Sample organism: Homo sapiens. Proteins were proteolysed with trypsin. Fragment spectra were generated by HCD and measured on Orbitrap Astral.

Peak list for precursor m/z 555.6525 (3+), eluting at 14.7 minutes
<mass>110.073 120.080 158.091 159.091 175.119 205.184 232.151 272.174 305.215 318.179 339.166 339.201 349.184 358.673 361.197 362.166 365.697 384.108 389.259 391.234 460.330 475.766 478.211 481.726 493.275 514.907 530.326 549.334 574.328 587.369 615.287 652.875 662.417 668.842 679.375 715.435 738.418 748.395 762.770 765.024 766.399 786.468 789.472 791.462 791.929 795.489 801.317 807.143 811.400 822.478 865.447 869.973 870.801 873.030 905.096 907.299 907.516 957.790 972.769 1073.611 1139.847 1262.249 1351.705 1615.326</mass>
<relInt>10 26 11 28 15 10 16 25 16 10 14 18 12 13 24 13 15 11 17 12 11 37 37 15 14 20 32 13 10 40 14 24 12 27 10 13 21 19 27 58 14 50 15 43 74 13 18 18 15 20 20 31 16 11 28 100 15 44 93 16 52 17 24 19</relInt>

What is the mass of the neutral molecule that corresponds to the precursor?
1663.936 Da [(m/z − 1.00728) × 3].

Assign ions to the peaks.
y(1)-NH3+: 158.091
W immonium: 159.091
y(1)+: 175.119
whole tag: 305.215
y(2)+: 361.197
b(2)-H2O+: 574.328
y(4)+: 587.369
b(3)+: 679.375
y(5)+: 715.435
b(4)-H2O+: 748.395
b(4)+: 766.399
y(6)+: 786.468
y(9)+: 1073.611

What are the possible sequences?
  [TMTpro]-WTSSIAQLLWR | 0.99

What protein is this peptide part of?
Rho guanine nucleotide exchange factor 40 (ARHGEF40, Q8TER5), residues 1363 to 1373.

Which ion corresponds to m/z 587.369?
The peak at m/z 587.369 is y(4)+: the last 4 residues (LLWR), charge 1+.

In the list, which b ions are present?
b3 and b4.

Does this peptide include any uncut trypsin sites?
None present.